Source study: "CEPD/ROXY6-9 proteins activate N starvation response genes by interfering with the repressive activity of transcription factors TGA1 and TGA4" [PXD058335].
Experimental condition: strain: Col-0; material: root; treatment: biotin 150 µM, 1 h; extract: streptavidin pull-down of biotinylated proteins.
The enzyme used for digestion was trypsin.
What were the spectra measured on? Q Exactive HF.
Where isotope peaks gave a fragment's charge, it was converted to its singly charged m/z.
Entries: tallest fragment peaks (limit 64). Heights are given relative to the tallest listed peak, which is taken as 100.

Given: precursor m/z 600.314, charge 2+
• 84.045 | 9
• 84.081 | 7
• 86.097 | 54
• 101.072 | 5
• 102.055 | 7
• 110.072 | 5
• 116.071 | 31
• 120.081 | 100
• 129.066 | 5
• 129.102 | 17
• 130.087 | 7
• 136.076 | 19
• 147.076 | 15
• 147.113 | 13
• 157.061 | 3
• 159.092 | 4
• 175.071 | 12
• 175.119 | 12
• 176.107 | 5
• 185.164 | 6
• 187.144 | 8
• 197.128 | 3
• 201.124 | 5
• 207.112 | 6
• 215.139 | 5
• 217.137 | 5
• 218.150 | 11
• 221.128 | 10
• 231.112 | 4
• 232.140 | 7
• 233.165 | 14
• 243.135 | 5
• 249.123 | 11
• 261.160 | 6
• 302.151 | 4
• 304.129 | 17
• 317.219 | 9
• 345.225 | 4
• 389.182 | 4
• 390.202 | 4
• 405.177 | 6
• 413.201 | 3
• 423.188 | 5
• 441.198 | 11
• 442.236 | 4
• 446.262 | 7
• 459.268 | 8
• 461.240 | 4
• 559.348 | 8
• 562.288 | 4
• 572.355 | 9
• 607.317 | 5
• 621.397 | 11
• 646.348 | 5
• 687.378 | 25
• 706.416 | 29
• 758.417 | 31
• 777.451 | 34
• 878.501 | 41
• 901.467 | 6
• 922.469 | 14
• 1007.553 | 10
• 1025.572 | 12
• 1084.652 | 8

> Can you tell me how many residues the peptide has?
Residues: 11.

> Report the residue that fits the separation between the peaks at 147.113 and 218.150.
The residue mass of alanine (A) is 71.037, which matches the gap of 71.037.

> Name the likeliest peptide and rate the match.
SSFTAFLEVAK
Chance of being right: 99%
Runners-up: none in contention

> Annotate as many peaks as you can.
- immonium F, 120.081
- immonium L/I, 86.097
- y8, 878.501
- y7, 777.451
- y6, 706.416
- y1-H2O, 129.102
- b3-H2O, 304.129
- a2, 147.076
- internal FL-CO, 233.165
- y1, 147.113
- y9, 1025.572
- b2, 175.071
- y2, 218.150
- internal FT, 249.123
- internal FT-CO, 221.128
- y9-H2O, 1007.553
- y3, 317.219
- immonium E-H2O, 84.045
- y5, 559.348
- y1-NH3, 130.087
- immonium K-NH3, 84.081
- y4, 446.262
- immonium E, 102.055
- b4-H2O, 405.177
- internal FL, 261.160
- b4, 423.188
- internal LE, 243.135
- y2-NH3, 201.124
- internal LE-CO, 215.139
- internal FT-H2O, 231.112
- internal FLE, 390.202
- internal AFLE, 461.240
- b2-H2O, 157.061

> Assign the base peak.
The ion immonium F accounts for m/z 120.081: the immonium ion of phenylalanine.

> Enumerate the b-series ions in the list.
b2 and b4.

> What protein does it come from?
Phytochrome E (PHYE, P42498), residues 538 to 548; it is shared, with other genes numbering 4.